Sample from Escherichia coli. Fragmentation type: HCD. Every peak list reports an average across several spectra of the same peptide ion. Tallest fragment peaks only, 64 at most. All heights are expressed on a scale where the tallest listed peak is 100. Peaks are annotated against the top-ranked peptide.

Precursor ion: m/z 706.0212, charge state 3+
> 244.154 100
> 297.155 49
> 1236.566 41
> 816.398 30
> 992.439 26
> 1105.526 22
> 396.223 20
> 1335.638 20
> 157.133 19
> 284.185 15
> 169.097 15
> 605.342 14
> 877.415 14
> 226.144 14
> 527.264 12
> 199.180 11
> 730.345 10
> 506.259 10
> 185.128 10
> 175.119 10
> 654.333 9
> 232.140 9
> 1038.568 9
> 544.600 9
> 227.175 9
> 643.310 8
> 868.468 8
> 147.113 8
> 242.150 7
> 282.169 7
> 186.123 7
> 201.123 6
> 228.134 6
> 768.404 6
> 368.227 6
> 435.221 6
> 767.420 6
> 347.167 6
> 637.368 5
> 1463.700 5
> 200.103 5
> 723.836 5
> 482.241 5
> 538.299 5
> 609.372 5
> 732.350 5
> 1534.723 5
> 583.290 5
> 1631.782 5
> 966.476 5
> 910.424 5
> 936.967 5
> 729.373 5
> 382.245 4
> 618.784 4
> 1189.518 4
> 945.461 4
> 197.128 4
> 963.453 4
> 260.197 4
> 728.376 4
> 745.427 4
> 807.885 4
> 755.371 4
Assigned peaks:
147.11 y1
435.22 y4
506.26 y5
643.31 y6
730.35 y7
877.42 y8
992.44 y9
1105.53 y10
1236.57 y11
618.78 y11(2+)
1335.64 y12
1463.70 y13
732.35 y13(2+)
1534.72 y14
1631.78 y15
816.40 y15(2+)
936.97 y18(2+)
723.84 y13-NH3(2+)
807.89 y15-NH3(2+)
297.16 b3-H2O
728.38 b14-H2O(2+)
169.10 int PA
200.10 int AQ
228.13 int QV
242.15 int AGL
396.22 int PAQV
527.26 int PAQVM
Plausible peptides:
#1 N(deam)KAGLPAQVMIDFSHANSSK, 99%
Calculated mass: 2115.0419 Da
Bonds covered: 14 of 19
Protein match: Phospho-2-dehydro-3-deoxyheptonate aldolase, Phe-sensitive (aroG, P0AB91)
Residues: 254-273
Species: Escherichia coli
Order taken from the database: N1-K2, A3-L5, N17-S19